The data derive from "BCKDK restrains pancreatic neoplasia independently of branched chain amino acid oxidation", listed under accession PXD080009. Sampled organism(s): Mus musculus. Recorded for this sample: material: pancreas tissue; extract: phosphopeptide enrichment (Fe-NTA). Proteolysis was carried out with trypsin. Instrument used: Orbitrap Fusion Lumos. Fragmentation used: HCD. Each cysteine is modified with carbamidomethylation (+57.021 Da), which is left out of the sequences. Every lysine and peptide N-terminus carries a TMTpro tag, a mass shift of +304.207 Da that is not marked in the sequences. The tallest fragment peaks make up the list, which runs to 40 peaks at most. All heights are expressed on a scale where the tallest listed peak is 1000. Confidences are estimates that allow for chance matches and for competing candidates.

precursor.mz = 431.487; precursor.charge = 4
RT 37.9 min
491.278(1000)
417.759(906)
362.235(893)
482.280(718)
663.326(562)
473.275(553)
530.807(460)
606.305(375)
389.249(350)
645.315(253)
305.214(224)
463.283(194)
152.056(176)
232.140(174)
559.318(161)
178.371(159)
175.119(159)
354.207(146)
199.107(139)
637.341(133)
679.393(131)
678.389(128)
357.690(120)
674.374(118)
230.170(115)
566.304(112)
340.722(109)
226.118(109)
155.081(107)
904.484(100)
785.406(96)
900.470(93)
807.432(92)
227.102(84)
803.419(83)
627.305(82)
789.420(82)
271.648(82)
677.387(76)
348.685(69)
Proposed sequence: GEDGPEGP[Oxidation]KGR (0.75)
Fragment annotation:
* 155.081 = int(GP)
* 175.119 = y1
* 199.107 = int(PE-CO)
* 227.102 = int(PE)
* 232.140 = y2
* 305.214 = cleaved tag
* 354.207 = y7^3+
* 362.235 = b1
* 389.249 = y4^2+
* 417.759 = y5^2+
* 463.283 = a2
* 482.280 = y6^2+
* 491.278 = b2
* 530.807 = y7^2+
* 559.318 = y8^2+
* 606.305 = b3
* 645.315 = b4-H2O
* 663.326 = b4